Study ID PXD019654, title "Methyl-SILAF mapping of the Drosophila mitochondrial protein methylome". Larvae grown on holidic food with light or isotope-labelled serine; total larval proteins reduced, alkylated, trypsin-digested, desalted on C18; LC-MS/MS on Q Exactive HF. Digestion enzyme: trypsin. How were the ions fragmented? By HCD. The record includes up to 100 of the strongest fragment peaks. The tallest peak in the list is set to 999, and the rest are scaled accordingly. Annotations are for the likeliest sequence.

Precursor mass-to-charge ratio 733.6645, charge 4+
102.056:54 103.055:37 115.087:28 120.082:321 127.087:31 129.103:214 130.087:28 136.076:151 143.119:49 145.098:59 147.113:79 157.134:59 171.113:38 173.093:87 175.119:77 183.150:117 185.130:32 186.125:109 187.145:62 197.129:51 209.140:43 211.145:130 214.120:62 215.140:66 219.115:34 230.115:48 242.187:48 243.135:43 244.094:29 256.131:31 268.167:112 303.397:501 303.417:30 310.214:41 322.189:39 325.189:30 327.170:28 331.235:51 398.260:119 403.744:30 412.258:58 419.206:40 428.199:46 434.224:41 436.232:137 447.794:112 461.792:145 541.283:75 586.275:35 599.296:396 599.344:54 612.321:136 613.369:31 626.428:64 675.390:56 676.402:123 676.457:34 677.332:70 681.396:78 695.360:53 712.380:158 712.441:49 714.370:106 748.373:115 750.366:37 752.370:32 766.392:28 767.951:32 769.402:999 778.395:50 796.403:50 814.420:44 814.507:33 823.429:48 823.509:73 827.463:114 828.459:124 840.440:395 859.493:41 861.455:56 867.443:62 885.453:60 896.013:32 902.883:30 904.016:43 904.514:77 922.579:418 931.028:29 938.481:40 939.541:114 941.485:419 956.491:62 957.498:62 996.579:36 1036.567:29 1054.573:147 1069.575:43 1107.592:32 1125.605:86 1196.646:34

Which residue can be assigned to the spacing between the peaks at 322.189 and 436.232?
The gap amounts to 114.043; the matching residue is asparagine (N) at residue mass 114.043.

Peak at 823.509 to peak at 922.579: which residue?
Here the gap is 99.070, a match for valine (V) with its residue mass of 99.068.

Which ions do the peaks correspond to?
175.12 is y1 +R, 322.19 is y2 +F, 436.23 is y3 +N, 599.30 is y4 +Y, 712.38 is y5 +L, 769.40 is y6 +G, 840.44 is y7 +A, 941.49 is y8 +T, 1054.57 is y9 +L, 1125.61 is y10 +A, 1196.65 is y11 +A, 242.19 is b2 +KI, 613.37 is b5 +KEN, 823.51 is b7 +PL, 412.26 is b7++, 922.58 is b8 +V, 461.79 is b8++, 675.39 is b12++, 904.02 is b17++, 939.54 is b18++ +A, 419.21 is y3-NH3, 695.36 is y5-NH3, 752.37 is y6-NH3, 1036.57 is y9-H2O, 1107.59 is y10-H2O, 403.74 is b7-NH3++, 859.49 is b16-H2O++, 931.03 is b18-NH3++, 143.12 is internal LG-CO, 145.10 is internal AT-CO, 157.13 is internal LA-CO, 171.11 is internal LG, 173.09 is internal AT, 183.15 is internal PL-CO, 185.13 is internal LA, 187.15 is internal LT-CO, 197.13 is internal VP, 211.15 is internal PL, 215.14 is internal LT, 230.12 is internal TAG, 244.09 is internal EN, 268.17 is internal PLG, 310.21 is internal PLV, 325.19 is internal NPL, 428.20 is internal PLGC(+57.02), 541.28 is internal PLGC(+57.02)L, 612.32 is internal PLGC(+57.02)LA, 102.06 is imm E, 120.08 is imm F, 136.08 is imm Y, 904.51 is b17++ isotope

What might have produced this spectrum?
{"KIKENPLVPLGC(+57.02)LATTAALTAGLYNFR": "very high, 99%"}